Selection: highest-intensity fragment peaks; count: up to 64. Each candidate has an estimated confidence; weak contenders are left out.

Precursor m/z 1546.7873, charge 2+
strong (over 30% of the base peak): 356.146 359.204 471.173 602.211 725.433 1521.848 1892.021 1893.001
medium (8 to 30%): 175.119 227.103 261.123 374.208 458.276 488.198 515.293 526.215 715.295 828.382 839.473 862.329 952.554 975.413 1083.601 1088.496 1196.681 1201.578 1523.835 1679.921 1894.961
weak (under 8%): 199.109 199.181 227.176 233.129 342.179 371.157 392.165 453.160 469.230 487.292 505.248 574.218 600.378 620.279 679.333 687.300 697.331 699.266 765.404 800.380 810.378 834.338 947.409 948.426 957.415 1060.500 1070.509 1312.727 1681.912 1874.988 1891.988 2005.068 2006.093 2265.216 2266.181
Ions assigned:
175.119 → y(1)
359.204 → y(3)
458.276 → y(4)
515.293 → y(5)
725.433 → y(7)
839.473 → y(8)
952.554 → y(9)
1083.601 → y(10)
1196.681 → y(11)
1521.848 → y(14)
1679.921 → y(16)
1891.988 → y(18)
2005.068 → y(19)
2265.216 → y(21)
227.176 → b(2)
697.331 → b(6)
828.382 → b(7)
1088.496 → b(9)
1201.578 → b(10)
342.179 → y(3)-NH3
1874.988 → y(18)-NH3
679.333 → b(6)-H2O
810.378 → b(7)-H2O
199.181 → a(2)
1060.500 → a(9)
199.109 → internal TP
227.103 → internal PE
233.129 → internal PY-CO
261.123 → internal PY
356.146 → internal PEE
371.157 → internal PDGT
374.208 → internal PYL
392.165 → internal MPY
469.230 → internal LPEE
471.173 → internal PEED
505.248 → internal MPYL
602.211 → internal PEEDM
699.266 → internal PEEDMP
Assignment: ILPEEDMPYLPDGTPIDIMLNPLGVPSR - 0.99
Modified residues: none
Calculated mass: 3091.5610 Da
Matched intensity: 69%
Backbone bonds with an ion: 16 of 27
Organism: Bacillus subtilis
Observed mass: 3091.560 Da
Stretches of unproven order: P3-D6, P8-Y9, P11-D12, G13-T14, P15-D17, P22-L23, P26-S27

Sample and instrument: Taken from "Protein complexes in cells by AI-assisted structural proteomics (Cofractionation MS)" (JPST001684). Origin (species): Bacillus subtilis subsp. subtilis str. 168. The protease here was trypsin. Acquisition instrument: Q Exactive.